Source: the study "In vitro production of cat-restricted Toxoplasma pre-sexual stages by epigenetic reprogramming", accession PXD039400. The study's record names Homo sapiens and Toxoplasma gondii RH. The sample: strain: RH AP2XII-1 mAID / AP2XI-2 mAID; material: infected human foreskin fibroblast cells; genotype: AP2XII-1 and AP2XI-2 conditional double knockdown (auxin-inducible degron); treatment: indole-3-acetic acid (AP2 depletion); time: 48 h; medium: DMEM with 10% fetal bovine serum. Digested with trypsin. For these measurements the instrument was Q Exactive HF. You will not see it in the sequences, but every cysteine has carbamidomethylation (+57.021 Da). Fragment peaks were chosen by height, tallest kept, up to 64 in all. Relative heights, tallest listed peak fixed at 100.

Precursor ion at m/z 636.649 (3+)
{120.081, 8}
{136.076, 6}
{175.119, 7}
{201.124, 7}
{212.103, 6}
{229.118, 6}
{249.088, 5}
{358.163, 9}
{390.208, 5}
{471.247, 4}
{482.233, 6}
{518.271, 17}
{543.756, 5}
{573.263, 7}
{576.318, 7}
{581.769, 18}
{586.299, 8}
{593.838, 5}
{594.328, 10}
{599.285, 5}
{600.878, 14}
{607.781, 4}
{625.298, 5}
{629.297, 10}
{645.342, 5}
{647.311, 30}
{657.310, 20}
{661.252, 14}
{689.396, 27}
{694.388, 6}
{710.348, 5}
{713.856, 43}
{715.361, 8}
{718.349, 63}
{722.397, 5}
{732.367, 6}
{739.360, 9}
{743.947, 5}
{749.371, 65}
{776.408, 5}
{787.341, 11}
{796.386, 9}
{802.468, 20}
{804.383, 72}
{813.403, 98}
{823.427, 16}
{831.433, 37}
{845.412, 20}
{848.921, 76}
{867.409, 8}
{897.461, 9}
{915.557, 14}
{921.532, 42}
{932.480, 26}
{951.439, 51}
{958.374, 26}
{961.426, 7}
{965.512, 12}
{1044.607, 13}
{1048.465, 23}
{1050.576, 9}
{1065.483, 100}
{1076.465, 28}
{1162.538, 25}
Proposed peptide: NPAQALVEMTLAEQQSR + a sodium ion in place of a proton (+21.982 Da) (site open) (probable)
Measured neutral mass: 1906.925 Da
Assignments:
{120.081, 8} <?>
{136.076, 6} <?>
{175.119, 7} <y1>
{201.124, 7} <?>
{212.103, 6} <b2>
{229.118, 6} <?>
{249.088, 5} <?>
{358.163, 9} <?>
{390.208, 5} <y3>
{471.247, 4} <?>
{482.233, 6} <b5>
{518.271, 17} <y4>
{543.756, 5} <?>
{573.263, 7} <?>
{576.318, 7} <?>
{581.769, 18} <?>
{586.299, 8} <?>
{593.838, 5} <?>
{594.328, 10} <?>
{599.285, 5} <?>
{600.878, 14} <?>
{607.781, 4} <y10++>
{625.298, 5} <?>
{629.297, 10} <y5-H2O>
{645.342, 5} <?>
{647.311, 30} <y5>
{657.310, 20} <y11++>
{661.252, 14} <?>
{689.396, 27} <?>
{694.388, 6} <b7>
{710.348, 5} <?>
{713.856, 43} <y12++>
{715.361, 8} <?>
{718.349, 63} <y6>
{722.397, 5} <?>
{732.367, 6} <?>
{739.360, 9} <?>
{743.947, 5} <?>
{749.371, 65} <y13++>
{776.408, 5} <?>
{787.341, 11} <?>
{796.386, 9} <?>
{802.468, 20} <?>
{804.383, 72} <?>
{813.403, 98} <y14++>
{823.427, 16} <?>
{831.433, 37} <y7>
{845.412, 20} <b8>
{848.921, 76} <y15++>
{867.409, 8} <?>
{897.461, 9} <?>
{915.557, 14} <?>
{921.532, 42} <?>
{932.480, 26} <y8>
{951.439, 51} <?>
{958.374, 26} <?>
{961.426, 7} <?>
{965.512, 12} <?>
{1044.607, 13} <?>
{1048.465, 23} <?>
{1050.576, 9} <?>
{1065.483, 100} <?>
{1076.465, 28} <?>
{1162.538, 25} <?>